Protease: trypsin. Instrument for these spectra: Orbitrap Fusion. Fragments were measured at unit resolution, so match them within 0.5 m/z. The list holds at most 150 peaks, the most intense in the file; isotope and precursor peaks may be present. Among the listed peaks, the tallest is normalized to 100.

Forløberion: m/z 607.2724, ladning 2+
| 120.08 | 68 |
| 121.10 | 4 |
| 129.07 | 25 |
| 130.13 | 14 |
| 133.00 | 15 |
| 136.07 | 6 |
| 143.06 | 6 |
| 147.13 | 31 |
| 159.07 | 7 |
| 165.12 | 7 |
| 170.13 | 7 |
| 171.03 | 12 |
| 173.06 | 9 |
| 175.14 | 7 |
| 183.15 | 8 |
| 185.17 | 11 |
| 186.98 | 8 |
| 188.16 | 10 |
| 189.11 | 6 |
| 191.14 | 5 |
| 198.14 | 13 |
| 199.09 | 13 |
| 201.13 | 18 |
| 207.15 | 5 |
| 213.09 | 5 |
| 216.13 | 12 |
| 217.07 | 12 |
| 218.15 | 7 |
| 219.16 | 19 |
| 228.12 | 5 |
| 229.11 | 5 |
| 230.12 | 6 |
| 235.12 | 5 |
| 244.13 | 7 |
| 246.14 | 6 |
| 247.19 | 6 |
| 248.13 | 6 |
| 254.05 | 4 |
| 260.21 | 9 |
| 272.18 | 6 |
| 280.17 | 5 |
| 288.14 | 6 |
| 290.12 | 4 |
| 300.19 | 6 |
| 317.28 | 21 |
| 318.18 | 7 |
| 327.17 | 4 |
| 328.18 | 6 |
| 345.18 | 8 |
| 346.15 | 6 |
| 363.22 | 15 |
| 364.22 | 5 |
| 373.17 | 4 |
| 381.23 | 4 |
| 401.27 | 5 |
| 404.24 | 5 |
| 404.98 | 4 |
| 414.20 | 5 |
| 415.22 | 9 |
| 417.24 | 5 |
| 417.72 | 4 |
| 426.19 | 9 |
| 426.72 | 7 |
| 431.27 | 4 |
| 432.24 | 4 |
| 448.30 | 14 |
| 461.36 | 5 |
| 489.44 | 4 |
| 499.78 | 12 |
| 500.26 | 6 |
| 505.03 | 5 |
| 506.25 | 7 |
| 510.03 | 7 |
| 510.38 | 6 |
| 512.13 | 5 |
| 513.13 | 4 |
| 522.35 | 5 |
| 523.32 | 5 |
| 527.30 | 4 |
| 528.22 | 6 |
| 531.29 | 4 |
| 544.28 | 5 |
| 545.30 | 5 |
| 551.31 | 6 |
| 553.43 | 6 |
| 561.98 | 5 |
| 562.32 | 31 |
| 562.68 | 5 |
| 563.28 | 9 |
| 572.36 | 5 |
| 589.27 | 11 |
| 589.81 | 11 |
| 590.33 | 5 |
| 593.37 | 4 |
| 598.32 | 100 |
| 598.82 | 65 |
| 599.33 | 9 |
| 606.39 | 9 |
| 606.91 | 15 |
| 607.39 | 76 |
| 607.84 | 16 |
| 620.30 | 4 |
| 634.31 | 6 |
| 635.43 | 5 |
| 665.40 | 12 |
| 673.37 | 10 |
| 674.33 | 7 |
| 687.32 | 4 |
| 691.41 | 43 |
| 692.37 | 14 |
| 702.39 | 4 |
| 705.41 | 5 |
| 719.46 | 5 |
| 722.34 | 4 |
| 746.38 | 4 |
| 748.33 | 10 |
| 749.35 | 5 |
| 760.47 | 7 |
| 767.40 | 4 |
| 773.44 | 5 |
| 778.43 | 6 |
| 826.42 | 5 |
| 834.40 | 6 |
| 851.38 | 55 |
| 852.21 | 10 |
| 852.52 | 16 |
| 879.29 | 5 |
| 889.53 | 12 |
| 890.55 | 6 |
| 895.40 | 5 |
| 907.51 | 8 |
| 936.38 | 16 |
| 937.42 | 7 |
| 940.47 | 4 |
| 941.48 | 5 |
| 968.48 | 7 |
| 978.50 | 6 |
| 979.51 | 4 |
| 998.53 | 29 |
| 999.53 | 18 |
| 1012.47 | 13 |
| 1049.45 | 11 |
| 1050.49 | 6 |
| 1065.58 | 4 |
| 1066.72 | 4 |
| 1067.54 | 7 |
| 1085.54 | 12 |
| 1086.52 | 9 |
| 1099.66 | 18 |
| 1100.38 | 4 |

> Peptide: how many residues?
Peptide length = 10 residues.

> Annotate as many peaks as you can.
598.32: precursor-H2O 2+, 120.08: immonium F, 851.38: y7, 691.41: y6, 562.32: y5, 147.13: y1, 998.53: y8, 129.07: y1-H2O, 317.28: y3, 999.53: y8 isotope, 936.38: b8-H2O, 363.22: b3, 448.30: y4, 692.37: y6 isotope, 198.14: b2-H2O, 499.78: y8 2+, 216.13: b2, 1085.54: y9, 1049.45: b9-H2O, 673.37: y6-H2O, 748.33: b6-H2O, 188.16: a2, 852.21: y7 isotope, 260.21: y2, 426.19: y7 2+, 1086.52: y9 isotope, 345.18: b3-H2O, 506.25: b4-NH3, 300.19: y3-NH3, 834.40: y7-NH3, 634.31: b5-H2O, 523.32: b4, 364.22: b3 isotope, 545.30: y5-NH3, 431.27: y4-NH3

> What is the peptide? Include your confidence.
1. QSFC[Carbamidomethyl]ENMGLK (prob. 99%)

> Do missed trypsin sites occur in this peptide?
Count: 0.

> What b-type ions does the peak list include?
b2, b3 and b4.

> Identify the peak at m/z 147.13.
Peak at m/z 147.13, assigned y1: the last residue (K), charge 1+.

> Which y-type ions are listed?
y1, y2, y3, y4, y5, y6, y7, y8 and y9.